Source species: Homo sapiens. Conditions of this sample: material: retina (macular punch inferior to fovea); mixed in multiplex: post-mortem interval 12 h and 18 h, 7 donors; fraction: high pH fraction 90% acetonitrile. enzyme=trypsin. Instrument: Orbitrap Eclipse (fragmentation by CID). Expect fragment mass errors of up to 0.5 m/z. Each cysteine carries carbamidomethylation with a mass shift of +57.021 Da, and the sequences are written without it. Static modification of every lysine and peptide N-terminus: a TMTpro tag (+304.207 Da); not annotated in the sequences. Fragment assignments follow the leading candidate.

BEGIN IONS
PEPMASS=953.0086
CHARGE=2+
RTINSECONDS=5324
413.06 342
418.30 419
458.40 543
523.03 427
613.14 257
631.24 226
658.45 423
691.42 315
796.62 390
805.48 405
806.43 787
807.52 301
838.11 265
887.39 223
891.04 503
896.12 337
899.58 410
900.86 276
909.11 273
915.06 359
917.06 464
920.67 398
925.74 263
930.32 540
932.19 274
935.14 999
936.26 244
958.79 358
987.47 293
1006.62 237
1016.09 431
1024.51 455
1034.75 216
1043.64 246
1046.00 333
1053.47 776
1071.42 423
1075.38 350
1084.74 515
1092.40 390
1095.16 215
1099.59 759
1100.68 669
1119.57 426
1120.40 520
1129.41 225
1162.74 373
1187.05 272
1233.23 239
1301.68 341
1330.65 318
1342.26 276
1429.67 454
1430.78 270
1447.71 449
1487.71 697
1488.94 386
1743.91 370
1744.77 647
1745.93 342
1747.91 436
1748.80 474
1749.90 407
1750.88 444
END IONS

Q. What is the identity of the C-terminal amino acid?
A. Arginine, R.

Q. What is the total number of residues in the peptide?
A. 14 amino acid residues.

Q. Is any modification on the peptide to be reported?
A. No, none.

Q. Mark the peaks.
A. 458.40 y4 | 658.45 y6 +TV | 805.48 y7 +F | 1099.59 y9 +FF | 1301.68 y11 +SD | 1487.71 y13 +GE | 418.30 b1 +I | 691.42 b4 +GES | 806.43 b5 +D | 1447.71 b10 | 1330.65 b9-H2O | 807.52 b5 M+1 | 1100.68 y9 M+1

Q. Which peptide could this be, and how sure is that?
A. IGESDFFFTVPVSR
Est. probability: 99%
Also possible: none found